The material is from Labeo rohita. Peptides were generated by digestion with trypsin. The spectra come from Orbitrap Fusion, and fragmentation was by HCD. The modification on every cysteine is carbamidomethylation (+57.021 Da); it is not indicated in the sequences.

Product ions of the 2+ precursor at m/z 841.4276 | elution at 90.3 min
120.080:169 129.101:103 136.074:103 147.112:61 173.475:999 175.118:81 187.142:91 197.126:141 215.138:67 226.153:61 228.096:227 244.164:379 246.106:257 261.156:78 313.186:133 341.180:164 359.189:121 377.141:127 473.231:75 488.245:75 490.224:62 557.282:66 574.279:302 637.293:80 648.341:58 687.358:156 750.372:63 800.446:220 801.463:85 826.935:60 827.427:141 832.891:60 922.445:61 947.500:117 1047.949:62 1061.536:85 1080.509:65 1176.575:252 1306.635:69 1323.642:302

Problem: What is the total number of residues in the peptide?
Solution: A total of 15 residues.

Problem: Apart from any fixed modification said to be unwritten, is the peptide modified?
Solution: No modification to report.

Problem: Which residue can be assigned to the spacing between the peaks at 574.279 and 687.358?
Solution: Gap 113.079: leucine or isoleucine (L/I), residue mass 113.084.

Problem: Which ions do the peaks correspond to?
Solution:
- 147.112: y1
- 244.164: y2
- 473.231: y4
- 574.279: y5
- 687.358: y6
- 800.446: y7
- 947.500: y8
- 1176.575: y10
- 246.106: b3
- 359.189: b4
- 1323.642: b12
- 129.101: y1-18
- 226.153: y2-18
- 228.096: b3-18
- 341.180: b4-18
- 488.245: b5-18
- 1306.635: b12-17
- 187.142: internal TI-28
- 197.126: internal TI-18
- 215.138: internal TI
- 261.156: internal IF
- 377.141: internal FDN
- 490.224: internal IFDN
- 120.080: immonium F

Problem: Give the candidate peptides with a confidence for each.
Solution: SGTIFDNFLITNDPK
Probability: 0.99

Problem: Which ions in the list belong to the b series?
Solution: b3, b4 and b12.